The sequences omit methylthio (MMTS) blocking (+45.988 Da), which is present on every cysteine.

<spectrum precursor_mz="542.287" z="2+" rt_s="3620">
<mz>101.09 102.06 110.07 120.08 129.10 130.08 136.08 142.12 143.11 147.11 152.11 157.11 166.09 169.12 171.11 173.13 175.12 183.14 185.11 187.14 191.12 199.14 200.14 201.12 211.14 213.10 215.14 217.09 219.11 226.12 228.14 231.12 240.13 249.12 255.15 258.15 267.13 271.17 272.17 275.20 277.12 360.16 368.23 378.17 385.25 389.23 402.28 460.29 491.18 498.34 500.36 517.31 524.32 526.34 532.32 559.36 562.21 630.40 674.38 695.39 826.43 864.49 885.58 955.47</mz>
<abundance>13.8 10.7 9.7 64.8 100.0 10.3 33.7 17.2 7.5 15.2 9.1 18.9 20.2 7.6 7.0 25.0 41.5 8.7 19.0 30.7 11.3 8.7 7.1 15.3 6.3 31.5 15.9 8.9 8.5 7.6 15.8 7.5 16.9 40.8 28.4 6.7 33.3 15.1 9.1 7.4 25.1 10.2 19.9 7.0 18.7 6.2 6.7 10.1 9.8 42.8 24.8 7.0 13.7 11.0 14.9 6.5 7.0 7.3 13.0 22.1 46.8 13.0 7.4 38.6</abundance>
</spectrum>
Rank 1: KEMYFPLR
How sure: 50%
Close rivals: KEMYFPIR - 50%
Leucine and isoleucine cannot be told apart here.
Measured neutral mass: 1082.559 Da
Peak labels, taking the likeliest candidate: {"120.08": "Imm-F", "136.08": "Imm-Y", "175.12": "y1", "240.13": "b2-H2O", "258.15": "b2", "271.17": "y2-NH3", "368.23": "y3-NH3", "532.32": "y4", "695.39": "y5", "826.43": "y6", "955.47": "y7"}

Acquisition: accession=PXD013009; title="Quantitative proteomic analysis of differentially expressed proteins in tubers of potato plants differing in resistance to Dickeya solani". Origin (species): Solanum tuberosum. The study compares tuber proteomes of potato cultivars and diploid Solanum hybrid clones that are highly resistant or susceptible to the soft-rot bacterium Dickeya solani. Tubers were wounded and inoculated with bacteria, mock-inoculated with water, or left intact, and sampled 8 hours later for label-free proteomics. Sample conditions: material: tuber tissue. The protease used was trypsin. Instrument of acquisition: Q Exactive.